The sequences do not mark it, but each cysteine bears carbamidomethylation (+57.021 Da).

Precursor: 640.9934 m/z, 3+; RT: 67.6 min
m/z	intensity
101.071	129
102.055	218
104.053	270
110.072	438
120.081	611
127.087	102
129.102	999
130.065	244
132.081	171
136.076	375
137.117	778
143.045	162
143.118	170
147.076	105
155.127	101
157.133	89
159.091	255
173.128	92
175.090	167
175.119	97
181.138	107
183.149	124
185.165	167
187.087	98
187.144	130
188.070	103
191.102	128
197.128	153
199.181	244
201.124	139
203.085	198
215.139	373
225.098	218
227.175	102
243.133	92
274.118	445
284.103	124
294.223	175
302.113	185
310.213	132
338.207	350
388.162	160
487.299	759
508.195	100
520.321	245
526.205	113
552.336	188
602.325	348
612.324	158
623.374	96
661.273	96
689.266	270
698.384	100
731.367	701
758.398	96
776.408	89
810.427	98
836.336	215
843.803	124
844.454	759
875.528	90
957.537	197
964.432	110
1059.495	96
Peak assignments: 487.299 [y4]; 844.454 [y7]; 731.367 [y6]; 120.081 [imm F]; 274.118 [a2]; 110.072 [imm H]; 136.076 [imm Y]; 215.139 [IE-28 internal]; 602.325 [y5]; 689.266 [b5]; 159.091 [imm W]; 199.181 [II-28 internal]; 225.098 [SH internal]; 102.055 [imm E]; 836.336 [b6]; 957.537 [y8]; 302.113 [b2]; 388.162 [SHY internal]; 101.071 [imm Q]; 284.103 [b2-18]; 526.205 [b4]; 964.432 [b7]; 147.076 [y1]; 227.175 [II internal]; 698.384 [y11^2]; 508.195 [b4-18]; 810.427 [y13^2]; 758.398 [y12-17^2]; 661.273 [a5]; 1059.495 [b8-18]; 243.133 [IE internal]
Putative IDs:
* DWSHYFKIIEDLRAQ	confident, 99%
Explained intensity: 56%
Species: Homo sapiens
Residues the ladder does not order: D1-W2, S3-H4, L12-A14

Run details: The sample was sourced from Homo sapiens. Experimental condition: strain: MCF-7; material: cell lysate; method: SILAC, Q Exactive; silac pair: MCF-7 vs MCF-7 control. Fragmentation by HCD.